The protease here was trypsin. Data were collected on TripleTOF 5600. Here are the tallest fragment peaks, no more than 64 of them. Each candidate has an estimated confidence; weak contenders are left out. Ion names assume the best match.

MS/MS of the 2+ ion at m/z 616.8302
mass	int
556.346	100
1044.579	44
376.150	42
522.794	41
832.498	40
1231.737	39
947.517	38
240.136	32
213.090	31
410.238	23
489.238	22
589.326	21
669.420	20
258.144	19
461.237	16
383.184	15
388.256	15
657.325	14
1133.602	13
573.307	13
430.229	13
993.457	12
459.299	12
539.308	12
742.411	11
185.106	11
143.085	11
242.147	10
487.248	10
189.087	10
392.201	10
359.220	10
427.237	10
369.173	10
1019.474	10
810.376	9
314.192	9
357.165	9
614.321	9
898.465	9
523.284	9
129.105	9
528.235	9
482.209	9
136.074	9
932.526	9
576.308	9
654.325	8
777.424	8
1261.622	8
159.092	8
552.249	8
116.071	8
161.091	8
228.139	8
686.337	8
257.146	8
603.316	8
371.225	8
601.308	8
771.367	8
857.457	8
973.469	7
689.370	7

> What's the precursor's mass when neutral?
Take the m/z, subtract 1.00728, multiply what remains by 2, and you get 1231.646 Da.

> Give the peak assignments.
mz,ion
556.346,y5
1044.579,y9
376.150,PDY internal
522.794,y9(2+)
832.498,y7
947.517,y8
410.238,PALQ internal
489.238,PDYL internal
669.420,y6
258.144,a3
388.256,y3
657.325,PDYLPA internal
573.307,y10(2+)
459.299,y4
539.308,y5-17
189.087,b2
136.074,imm(Y)
161.091,a2
371.225,y3-17

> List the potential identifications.
STPDYLPALQK
Estimated confidence: 99%
Alternative assignments: none

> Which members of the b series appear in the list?
b2.

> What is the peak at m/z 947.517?
m/z 947.517 corresponds to y8, i.e. the last 8 residues (DYLPALQK), charge 1+.

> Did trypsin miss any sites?
None were missed.

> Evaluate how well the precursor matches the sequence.
That is an error of +0.8 ppm, since the calculated m/z is 616.8297.